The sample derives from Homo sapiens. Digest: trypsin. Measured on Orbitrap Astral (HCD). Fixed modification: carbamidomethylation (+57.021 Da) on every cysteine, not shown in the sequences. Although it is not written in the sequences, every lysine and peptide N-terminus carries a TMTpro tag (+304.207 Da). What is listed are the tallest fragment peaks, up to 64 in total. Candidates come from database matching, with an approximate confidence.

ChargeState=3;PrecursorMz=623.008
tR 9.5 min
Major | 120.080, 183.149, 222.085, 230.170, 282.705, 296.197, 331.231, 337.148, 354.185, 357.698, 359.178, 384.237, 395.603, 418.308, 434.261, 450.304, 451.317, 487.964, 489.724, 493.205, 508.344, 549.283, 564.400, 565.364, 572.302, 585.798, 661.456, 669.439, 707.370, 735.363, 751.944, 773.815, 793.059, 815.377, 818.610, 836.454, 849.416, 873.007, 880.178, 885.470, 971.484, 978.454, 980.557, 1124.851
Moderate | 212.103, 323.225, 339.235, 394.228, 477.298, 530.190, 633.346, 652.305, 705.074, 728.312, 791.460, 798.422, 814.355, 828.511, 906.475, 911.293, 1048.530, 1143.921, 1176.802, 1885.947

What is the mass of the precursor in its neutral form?
The value is 1866.002 Da, the product of (m/z − 1.00728) and 3.

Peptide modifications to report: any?
No, none.

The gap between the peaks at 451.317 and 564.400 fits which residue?
The gap equals 113.083 and corresponds to leucine or isoleucine (L/I), which has a residue mass of 113.084.

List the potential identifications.
#1 EDWNEIDPIK - firm

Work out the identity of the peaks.
y(2)^2 at 282.705 | y(3)^2 at 331.231 | b(1) at 434.261 | y(1) at 451.317 | b(2) at 549.283 | y(2) at 564.400 | y(3) at 661.456 | a(3) at 707.370 | b(3) at 735.363 | b(4) at 849.416 | b(5) at 978.454

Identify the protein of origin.
Polypeptide N-acetylgalactosaminyltransferase 2 (GALNT2, Q10471), residues 43 to 52.